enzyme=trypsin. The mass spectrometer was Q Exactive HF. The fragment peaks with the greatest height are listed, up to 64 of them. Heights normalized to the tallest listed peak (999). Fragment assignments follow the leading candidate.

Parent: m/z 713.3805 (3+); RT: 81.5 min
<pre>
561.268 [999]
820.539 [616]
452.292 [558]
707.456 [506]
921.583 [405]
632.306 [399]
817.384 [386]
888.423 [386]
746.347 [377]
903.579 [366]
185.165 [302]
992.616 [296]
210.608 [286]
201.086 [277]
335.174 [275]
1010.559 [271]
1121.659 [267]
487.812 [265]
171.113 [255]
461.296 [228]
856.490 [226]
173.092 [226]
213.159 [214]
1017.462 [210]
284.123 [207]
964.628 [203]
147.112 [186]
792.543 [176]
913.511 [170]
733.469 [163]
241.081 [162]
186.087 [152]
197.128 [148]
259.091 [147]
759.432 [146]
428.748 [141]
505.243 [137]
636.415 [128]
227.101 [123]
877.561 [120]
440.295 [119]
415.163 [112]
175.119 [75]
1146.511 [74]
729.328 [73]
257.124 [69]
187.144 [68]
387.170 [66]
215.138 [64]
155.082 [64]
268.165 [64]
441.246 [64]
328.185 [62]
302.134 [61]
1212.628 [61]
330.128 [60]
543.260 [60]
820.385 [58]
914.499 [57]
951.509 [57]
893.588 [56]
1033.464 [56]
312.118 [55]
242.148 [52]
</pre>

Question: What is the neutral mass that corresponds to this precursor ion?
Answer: Computed: 2137.120 Da. Method: (m/z − 1.00728) × 3.

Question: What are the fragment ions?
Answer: 147.112 [y1]; 335.174 [y3]; 561.268 [y5]; 632.306 [y6]; 746.347 [y7]; 817.384 [y8]; 888.423 [y9]; 1017.462 [y10]; 1146.511 [y11]; 171.113 [b2]; 440.295 [b4]; 636.415 [b6]; 707.456 [b7]; 820.539 [b8]; 921.583 [b9]; 461.296 [b9++]; 992.616 [b10]; 1121.659 [b11]; 543.260 [y5-H2O]; 729.328 [y7-NH3]; 903.579 [b9-H2O]; 452.292 [b9-H2O++]; 487.812 [b10-H2O++]; 792.543 [a8]; 893.588 [a9]; 964.628 [a10]; 155.082 [int(TA-H2O)]; 173.092 [int(TA)]; 185.165 [int(VI-CO)]; 186.087 [int(AN)]; 187.144 [int(LT-CO)]; 197.128 [int(PV)]; 201.086 [int(AE)]; 213.159 [int(VI)]; 215.138 [int(LT)]; 227.101 [int(PE)]; 241.081 [int(EE-H2O)]; 257.124 [int(AAN)]; 259.091 [int(EE)]; 268.165 [int(PVA)]; 284.123 [int(PEG)]; 302.134 [int(TAE)]; 312.118 [int(AEE-H2O)]; 330.128 [int(AEE)]; 415.163 [int(PEGM)]

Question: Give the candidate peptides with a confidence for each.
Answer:
1. AVIRPVALTAEEAANAPEGMK - confident, 99%

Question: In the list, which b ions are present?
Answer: b2, b4, b6, b7, b8, b9, b10 and b11.

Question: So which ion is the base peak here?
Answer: m/z 561.268 corresponds to y5, i.e. the last 5 residues (PEGMK), charge 1+.